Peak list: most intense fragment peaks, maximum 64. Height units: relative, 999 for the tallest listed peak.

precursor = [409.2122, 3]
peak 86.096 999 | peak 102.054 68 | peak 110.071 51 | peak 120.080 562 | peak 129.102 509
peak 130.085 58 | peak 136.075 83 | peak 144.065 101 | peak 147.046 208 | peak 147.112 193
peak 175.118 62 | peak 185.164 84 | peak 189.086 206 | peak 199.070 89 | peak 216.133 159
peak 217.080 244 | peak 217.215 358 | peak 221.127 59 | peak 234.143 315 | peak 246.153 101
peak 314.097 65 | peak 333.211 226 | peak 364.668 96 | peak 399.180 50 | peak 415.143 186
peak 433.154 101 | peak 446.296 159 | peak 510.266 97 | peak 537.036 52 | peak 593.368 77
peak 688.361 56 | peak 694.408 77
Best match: DTDTVTFLVSK, 0.90
Modified residues: none; Elemental formula: C54H88N12O20; Calculated mass: 1224.6238 Da; Backbone bonds with an ion: 8 of 10; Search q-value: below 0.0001; Protein's organism: Streptococcus mutans; Observed mass: 1224.615 Da; Order not fixed by the main ion series: D1-T2, D3-T4
Assignments:
| m/z | ion |
|---|---|
| 86.10 | Imm-L/I |
| 120.08 | Imm-F |
| 129.10 | y1-H2O |
| 234.14 | y2 |
| 217.08 | b2 |
| 333.21 | y3 |
| 189.09 | a2 |
| 147.11 | y1 |
| 415.14 | b4-H2O |
| 446.30 | y4 |
| 216.13 | y2-H2O |
| 433.15 | b4 |
| 199.07 | b2-H2O |
| 694.41 | y6 |
| 593.37 | y5 |
| 314.10 | b3-H2O |
| 130.09 | y1-NH3 |

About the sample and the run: The sample originates from Streptococcus mutans serotype C. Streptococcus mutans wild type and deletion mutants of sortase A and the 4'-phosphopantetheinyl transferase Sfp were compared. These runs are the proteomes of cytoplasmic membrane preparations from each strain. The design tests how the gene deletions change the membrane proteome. The sample: material: cytoplasmic membrane; medium: Terleckyj defined medium; genotype: srtA deletion. The enzyme used for digestion was trypsin. Tandem mass spectra were obtained on Q Exactive HF.